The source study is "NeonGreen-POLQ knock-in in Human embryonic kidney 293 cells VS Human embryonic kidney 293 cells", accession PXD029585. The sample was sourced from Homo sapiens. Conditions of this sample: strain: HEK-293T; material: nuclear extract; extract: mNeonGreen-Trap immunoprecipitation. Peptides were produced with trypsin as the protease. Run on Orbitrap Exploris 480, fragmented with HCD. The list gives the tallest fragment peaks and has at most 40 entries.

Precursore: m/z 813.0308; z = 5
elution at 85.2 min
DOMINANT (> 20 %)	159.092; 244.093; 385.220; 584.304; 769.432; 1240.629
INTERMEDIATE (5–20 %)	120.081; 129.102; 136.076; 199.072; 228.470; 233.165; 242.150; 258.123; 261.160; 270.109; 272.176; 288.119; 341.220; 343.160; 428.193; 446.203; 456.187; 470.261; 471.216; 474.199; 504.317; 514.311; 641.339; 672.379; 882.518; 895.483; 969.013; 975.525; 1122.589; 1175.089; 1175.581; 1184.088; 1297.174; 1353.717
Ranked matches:
  ESAWILQQEDTDRPSISSNRPWGLVSLLLPSAPNRK (about even)
Peak labels:
514.311  y4
672.379  y6 +SA
769.432  y7 +P
385.220  y7^2+
882.518  y8 +L
288.119  b3 +ESA
474.199  b4 +W
129.102  y1-18
199.072  b2-18
270.109  b3-18
456.187  b4-18
446.203  a4
242.150  int. LQ
258.123  int. AW
159.092  Imm-W